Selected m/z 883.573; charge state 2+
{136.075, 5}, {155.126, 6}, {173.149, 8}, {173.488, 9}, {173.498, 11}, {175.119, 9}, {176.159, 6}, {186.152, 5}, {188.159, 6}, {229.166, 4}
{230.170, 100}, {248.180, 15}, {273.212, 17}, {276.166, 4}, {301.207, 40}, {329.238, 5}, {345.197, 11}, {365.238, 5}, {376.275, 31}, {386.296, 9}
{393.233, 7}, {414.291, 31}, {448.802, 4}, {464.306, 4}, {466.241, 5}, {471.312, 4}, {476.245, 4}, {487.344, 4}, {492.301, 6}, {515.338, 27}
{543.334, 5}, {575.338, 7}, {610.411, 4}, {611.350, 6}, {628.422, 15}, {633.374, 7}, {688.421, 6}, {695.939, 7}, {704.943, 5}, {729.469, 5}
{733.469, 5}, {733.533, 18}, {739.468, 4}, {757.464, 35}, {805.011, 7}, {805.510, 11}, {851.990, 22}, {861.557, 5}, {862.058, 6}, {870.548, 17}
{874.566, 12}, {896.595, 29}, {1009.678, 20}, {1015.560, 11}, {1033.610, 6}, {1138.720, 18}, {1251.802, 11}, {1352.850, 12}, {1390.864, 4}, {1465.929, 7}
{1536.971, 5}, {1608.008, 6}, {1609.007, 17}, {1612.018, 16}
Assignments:
ion	m/z
y1 +K[+229.1629]	376.28
y2 +K[+229.1629]	733.53
y3 +Y	896.60
y4 +I	1009.68
y5 +E	1138.72
y6 +L	1251.80
y7 +T	1352.85
y8 +L	1465.93
y8++	733.47
b1 +[+229.1629]-A	301.21
b2 +L	414.29
b3 +T	515.34
b4 +L	628.42
b5 +E	757.46
b6 +I	870.55
b7 +Y	1033.61
b8 +K[+229.1629]	1390.86
b8++	695.94
b4-H2O	610.41
a1	273.21
a2	386.30
a3	487.34
a5	729.47
prec-H2O++	874.57
immonium Y	136.08
cleaved tag	230.17
Possible identities:
1. [+229.1629]-ALTLEIYK[+229.1629]K[+229.1629]: 99%
Monoisotopic mass: 1765.1322 Da | Share of listed intensity explained: 63% | Backbone bonds with an ion: 8 of 8 | Source protein: Creatine kinase M-type (CKM, Q5XLD3) | Position in protein: 33-41 | Protein's organism: Sus scrofa

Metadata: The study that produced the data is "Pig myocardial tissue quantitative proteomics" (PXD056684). Source species: Sus scrofa domesticus. Conditions of this sample: strain: Large White; material: myocardial tissue. Digestion protease: trypsin. The spectra come from Orbitrap Fusion, and fragmentation was by HCD.